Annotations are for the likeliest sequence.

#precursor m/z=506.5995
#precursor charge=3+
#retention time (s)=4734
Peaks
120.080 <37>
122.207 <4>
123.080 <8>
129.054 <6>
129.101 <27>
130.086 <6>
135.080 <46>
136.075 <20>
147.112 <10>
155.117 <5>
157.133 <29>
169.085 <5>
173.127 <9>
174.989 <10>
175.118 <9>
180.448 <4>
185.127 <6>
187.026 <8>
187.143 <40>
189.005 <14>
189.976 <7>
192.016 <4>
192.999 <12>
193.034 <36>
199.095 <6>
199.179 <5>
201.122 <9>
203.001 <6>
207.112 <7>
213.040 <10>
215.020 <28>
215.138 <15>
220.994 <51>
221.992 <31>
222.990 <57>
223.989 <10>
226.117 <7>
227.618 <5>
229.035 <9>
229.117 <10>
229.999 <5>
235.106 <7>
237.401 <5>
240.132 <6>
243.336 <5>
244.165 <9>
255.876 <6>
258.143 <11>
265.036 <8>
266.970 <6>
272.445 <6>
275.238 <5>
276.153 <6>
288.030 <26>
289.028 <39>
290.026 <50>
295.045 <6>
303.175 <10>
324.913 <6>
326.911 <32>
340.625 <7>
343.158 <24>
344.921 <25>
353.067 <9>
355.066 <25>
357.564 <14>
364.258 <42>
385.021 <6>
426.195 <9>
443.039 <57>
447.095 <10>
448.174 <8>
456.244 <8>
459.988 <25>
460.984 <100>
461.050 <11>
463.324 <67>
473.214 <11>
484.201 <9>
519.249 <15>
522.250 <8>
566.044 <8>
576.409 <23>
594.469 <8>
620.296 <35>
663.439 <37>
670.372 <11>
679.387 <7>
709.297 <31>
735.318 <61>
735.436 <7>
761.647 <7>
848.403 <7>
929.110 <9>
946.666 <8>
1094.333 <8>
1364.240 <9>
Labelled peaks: 175.118 y1, 303.175 y2, 519.249 y4, 620.296 y5, 735.318 y6, 848.403 y7, 215.138 b2, 670.372 b6, 187.143 a2
Proposed peptide: TLIDNLIDTSEQR (prob. 90%)
PTMs: none | Molecular formula: C63H108N18O25 | Bonds covered: 7 of 12 | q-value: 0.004 | Protein match: Sporulation protein RMD8 (RMD8, P43620) | Protein positions: 254-266 | Organism: Saccharomyces cerevisiae | Neutral mass: 1516.777 Da | Order taken from the database: T1-L2, I3-L6, S10-E11

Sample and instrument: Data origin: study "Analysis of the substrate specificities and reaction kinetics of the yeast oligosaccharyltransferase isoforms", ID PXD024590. The sample comes from Saccharomyces cerevisiae. Sample details: strain: BY4742 derivative; material: purified oligosaccharyltransferase complex; genotype: OST3 complex only (ost6 deletion, OST3 overexpression, OST4-1D4 tag); extract: tryptic peptides, EndoH deglycosylated. Proteolytic enzyme: trypsin. The mass spectrometer used was Q Exactive, with HCD as the fragmentation method.